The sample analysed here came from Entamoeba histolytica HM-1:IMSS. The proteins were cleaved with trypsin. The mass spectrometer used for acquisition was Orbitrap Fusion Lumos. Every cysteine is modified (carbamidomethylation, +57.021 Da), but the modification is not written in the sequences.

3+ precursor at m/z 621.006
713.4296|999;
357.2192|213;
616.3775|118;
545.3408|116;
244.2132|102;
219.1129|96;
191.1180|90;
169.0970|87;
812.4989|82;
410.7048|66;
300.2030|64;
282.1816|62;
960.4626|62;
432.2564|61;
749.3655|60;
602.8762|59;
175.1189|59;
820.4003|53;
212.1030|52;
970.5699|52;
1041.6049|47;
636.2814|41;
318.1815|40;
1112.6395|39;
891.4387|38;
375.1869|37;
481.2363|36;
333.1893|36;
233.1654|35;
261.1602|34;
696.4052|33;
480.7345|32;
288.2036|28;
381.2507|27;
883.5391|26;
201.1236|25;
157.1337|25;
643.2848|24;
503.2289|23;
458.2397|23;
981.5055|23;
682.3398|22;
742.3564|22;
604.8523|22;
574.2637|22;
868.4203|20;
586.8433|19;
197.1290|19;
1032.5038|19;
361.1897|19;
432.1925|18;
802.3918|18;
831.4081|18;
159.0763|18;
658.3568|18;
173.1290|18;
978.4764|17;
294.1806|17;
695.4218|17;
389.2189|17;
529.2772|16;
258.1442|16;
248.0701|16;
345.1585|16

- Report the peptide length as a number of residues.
  It has 19 residues.

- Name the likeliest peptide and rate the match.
  FAVASCIAASAVPALVSAR (confident)

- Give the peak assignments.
  713.4296 y7 | 357.2192 y7^2 | 616.3775 y6 | 545.3408 y5 | 219.1129 b2 | 191.1180 a2 | 169.0970 internal-PA | 812.4989 y8 | 282.1816 internal-PAL | 960.4626 b10-18 | 432.2564 y4 | 749.3655 b7 | 175.1189 y1 | 820.4003 b8 | 970.5699 y10 | 1041.6049 y11 | 636.2814 b6 | 318.1815 b3 | 1112.6395 y12 | 891.4387 b9 | 333.1893 y3 | 696.4052 y7-17 | 381.2507 internal-VPAL | 883.5391 y9 | 458.2397 b5-18 | 604.8523 y13-17^2 | 197.1290 internal-VP | 432.1925 internal-ASCI | 802.3918 b8-18 | 159.0763 internal-AS | 978.4764 b10 | 695.4218 y7-18 | 389.2189 b4 | 258.1442 internal-VAS | 248.0701 internal-SC | 345.1585 internal-CIA

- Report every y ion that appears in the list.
  y1, y3, y4, y5, y6, y7, y8, y9, y10, y11 and y12.